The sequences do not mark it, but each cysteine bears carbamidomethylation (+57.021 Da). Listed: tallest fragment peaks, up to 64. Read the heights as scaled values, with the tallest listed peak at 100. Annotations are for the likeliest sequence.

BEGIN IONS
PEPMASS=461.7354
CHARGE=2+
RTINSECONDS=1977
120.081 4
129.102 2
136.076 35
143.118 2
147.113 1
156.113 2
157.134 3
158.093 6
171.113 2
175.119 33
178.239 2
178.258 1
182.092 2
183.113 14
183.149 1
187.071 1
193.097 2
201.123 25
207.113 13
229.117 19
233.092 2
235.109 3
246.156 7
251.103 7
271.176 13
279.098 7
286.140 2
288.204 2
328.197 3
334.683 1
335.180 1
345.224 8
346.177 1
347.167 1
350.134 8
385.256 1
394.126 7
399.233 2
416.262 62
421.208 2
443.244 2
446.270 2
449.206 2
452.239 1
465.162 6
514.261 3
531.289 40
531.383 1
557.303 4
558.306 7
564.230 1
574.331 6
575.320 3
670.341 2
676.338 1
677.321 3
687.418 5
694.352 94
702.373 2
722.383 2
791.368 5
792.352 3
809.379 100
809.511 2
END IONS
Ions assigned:
y7	809.38
y6	694.35
y4	416.26
y5	531.29
imm. Y	136.08
y1	175.12
a2	201.12
b2	229.12
internal YDA	350.13
y3	345.22
internal DYD	394.13
internal DY	279.10
y2	246.16
internal DY-CO	251.10
y1-NH3	158.09
internal DYDA	465.16
y7-H2O	791.37
y5-NH3	514.26
y7-NH3	792.35
y3-NH3	328.20
b6	677.32
internal DAV	286.14
internal AV-CO	143.12
internal AV	171.11
internal YDAV	449.21
y4-NH3	399.23
y6-H2O	676.34
internal DA	187.07
Candidate peptides: {"IDYDAVAR": "99%"}
Precursor error: +0.7 ppm; Matched intensity: 81%

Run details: Organism of origin: Moorella thermoacetica ATCC 39073. Digestion was done with trypsin. Spectra from Orbitrap Fusion Lumos, fragmentation method HCD.